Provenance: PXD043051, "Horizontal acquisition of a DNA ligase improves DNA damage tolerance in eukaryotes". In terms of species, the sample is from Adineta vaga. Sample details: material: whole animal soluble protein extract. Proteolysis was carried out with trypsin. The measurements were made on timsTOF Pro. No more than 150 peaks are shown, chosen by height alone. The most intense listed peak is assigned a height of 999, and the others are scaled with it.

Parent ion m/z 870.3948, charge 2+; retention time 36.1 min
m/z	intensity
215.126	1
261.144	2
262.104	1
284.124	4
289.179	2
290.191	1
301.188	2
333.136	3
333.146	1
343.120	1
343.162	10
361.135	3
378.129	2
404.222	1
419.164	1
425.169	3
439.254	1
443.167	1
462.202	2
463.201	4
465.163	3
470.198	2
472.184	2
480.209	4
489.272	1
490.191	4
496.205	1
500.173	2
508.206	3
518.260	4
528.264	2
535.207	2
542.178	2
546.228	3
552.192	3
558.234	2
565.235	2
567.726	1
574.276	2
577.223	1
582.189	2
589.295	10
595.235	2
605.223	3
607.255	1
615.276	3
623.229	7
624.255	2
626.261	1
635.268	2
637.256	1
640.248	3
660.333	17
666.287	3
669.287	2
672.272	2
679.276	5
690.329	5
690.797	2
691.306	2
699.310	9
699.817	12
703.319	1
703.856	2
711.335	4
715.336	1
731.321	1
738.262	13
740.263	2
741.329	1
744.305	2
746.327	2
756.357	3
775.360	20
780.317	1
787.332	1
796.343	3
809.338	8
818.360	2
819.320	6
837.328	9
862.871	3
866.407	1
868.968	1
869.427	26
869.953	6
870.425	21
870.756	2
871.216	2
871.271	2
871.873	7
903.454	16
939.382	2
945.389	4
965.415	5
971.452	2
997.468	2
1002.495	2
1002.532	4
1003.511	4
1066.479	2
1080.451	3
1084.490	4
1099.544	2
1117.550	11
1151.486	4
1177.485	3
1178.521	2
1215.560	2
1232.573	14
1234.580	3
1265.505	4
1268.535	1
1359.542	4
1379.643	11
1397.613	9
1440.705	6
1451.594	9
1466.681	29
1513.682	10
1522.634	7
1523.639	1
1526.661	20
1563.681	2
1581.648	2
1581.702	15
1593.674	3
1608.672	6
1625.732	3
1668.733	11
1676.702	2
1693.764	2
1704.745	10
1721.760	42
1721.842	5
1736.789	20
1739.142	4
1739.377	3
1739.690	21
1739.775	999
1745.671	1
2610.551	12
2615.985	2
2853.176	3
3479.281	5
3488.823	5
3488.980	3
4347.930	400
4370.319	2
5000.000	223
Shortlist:
* ASDSFDDAKDAVNDAAK, fairly high
Modifications: none | Molecular formula: C71H110N20O31 | Theoretical neutral mass: 1738.7646 Da | Explained intensity: 49% | Backbone bonds with an ion: 11 of 16 | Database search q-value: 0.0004 | Measured neutral mass: 1738.775 Da | Order not fixed by the main ion series: A8-V12, N13-D14
Peaks accounted for:
518.260: y5
1117.550: y11
1232.573: y12
1379.643: y13
690.329: y13^2
1466.681: y14
1581.702: y15
1668.733: y16
361.135: b4
508.206: b5
623.229: b6
738.262: b7
1451.594: b14
1522.634: b15
1593.674: b16
1099.544: y11-18
1563.681: y15-18
490.191: b5-18
605.223: b6-18
480.209: a5
595.235: a6
1739.775: parent
1523.639: b15+i